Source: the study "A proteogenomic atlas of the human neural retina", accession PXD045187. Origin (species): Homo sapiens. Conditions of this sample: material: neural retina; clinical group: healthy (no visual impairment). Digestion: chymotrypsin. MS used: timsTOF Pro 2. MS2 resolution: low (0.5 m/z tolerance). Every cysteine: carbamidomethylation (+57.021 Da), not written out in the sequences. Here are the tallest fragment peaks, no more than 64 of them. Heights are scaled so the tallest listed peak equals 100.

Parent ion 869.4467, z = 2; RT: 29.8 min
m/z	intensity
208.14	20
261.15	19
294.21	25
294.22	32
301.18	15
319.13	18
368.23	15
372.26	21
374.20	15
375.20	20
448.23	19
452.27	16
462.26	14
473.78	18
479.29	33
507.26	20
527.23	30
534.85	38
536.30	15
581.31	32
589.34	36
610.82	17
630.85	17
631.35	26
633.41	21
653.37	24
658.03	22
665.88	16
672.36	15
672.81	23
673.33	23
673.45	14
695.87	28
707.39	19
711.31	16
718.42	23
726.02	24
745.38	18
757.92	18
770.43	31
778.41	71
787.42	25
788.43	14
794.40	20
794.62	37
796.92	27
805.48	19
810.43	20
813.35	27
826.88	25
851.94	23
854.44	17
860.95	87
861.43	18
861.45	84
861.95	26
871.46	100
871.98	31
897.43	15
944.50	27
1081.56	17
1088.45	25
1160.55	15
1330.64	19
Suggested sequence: GFLRDNQLSEVANKF (confidence 99%)
PTMs: none
Formula: C77H120N22O24
Theoretical neutral mass: 1736.8846 Da
Precursor error: -3.3 ppm
Intensity explained: 17%
Protein: Nucleolar and coiled-body phosphoprotein 1 (NOLC1, Q14978)
Position in protein: 20-34
Protein's organism: Homo sapiens
Measured neutral mass: 1736.879 Da
Stretches of unproven order: G1-D5, N6-L8, K14-F15
Identified fragments: y(2) (294.22), y(4)-NH3 (462.26), y(4) (479.29), b(5) (589.34), b(12)++ (665.88), y(6) (707.39), y(7) (794.62), b(7)-H2O (813.35), b(8) (944.50), b(10) (1160.55), b(12) (1330.64)